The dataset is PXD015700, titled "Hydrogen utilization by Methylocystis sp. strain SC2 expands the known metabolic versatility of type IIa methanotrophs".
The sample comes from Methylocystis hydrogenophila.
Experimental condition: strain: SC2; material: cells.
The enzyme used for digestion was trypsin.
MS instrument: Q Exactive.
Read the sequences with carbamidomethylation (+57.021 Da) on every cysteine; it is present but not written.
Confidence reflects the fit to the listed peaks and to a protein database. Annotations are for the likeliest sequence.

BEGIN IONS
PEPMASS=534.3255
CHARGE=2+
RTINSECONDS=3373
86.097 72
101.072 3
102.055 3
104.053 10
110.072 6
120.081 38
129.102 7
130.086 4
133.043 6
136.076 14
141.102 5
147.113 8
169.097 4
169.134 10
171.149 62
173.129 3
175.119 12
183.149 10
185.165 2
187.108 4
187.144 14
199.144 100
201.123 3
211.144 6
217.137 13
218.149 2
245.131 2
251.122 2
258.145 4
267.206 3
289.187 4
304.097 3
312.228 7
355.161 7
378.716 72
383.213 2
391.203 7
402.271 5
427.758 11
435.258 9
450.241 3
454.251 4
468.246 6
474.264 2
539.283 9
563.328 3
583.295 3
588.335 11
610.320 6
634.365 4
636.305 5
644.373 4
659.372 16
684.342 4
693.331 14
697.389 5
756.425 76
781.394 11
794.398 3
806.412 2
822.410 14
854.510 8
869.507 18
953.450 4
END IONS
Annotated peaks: y1 +K = 147.113, y2 +A = 218.149, y3 +A = 289.187, y4 +L = 402.271, y6 +GE = 588.335, y7 +A = 659.372, y8 +P = 756.425, y8^2+ = 378.716, y9 +L = 869.507, y9^2+ = 435.258, b2 +VV = 199.144, b3 +L = 312.228, y1-H2O = 129.102, y1-NH3 = 130.086, y2-NH3 = 201.123, a2 = 171.149, int(PA-CO) = 141.102, int(PA) = 169.097, int(LP-CO) = 183.149, int(LP) = 211.144, int(PAGE) = 355.161, int(PAGEL) = 468.246, int(PAGELA) = 539.283, immonium L/I = 86.097, immonium E = 102.055
First choice: VVLPAGELAAK [99%]
PTMs: none | Formula: C49H86N12O14 | Calculated mass: 1066.6386 Da | Error: -2.1 ppm | Cleavages seen: 8 of 10 | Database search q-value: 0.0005 | Protein match: Trigger factor (tig, A0A3G8M2I2)